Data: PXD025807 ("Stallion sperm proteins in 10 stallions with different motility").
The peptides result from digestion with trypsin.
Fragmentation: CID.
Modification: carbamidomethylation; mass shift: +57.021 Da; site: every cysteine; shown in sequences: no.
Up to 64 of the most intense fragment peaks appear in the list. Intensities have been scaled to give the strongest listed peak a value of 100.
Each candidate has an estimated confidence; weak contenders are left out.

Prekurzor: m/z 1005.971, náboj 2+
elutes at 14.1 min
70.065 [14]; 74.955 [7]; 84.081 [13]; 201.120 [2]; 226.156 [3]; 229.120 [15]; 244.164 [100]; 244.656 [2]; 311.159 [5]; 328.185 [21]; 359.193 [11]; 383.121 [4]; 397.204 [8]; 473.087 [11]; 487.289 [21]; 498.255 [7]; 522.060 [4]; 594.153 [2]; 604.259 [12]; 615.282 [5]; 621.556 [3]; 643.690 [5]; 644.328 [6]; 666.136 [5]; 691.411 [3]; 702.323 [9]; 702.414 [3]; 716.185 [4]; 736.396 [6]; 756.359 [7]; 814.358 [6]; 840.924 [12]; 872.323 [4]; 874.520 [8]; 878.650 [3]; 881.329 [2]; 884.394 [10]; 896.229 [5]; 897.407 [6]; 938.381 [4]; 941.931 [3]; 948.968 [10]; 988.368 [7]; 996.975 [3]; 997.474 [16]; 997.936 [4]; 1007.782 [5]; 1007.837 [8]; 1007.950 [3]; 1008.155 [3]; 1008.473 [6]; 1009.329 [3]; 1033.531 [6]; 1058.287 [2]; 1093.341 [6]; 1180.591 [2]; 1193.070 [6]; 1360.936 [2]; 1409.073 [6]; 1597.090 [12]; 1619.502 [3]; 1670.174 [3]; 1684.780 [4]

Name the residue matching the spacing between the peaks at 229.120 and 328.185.
The two peaks differ by 99.065; this matches valine (V), residue mass 99.068.

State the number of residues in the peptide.
It contains 18 residues.

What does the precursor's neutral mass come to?
Taking the proton mass 1.00728 off the m/z and then multiplying by 2 gives 2009.927 Da.

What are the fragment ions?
{"70.065": "Imm-P", "84.081": "Imm-K-17", "201.120": "a2", "226.156": "y2-18", "229.120": "b2", "244.164": "y2", "328.185": "b3", "359.193": "y3", "397.204": "b4-18", "487.289": "y4", "498.255": "b5-18", "702.323": "b7", "702.414": "y6", "884.394": "b16^2", "996.975": "p-18^2", "997.474": "p-17^2", "1033.531": "y9", "1180.591": "y10"}

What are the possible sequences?
DIVSTDAEFDESSKKDPK (90%)

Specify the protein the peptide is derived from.
Cylicin 1 (CYLC1, A0A9L0TK52), residues 521 to 538.

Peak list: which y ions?
y2, y3, y4, y6, y9 and y10.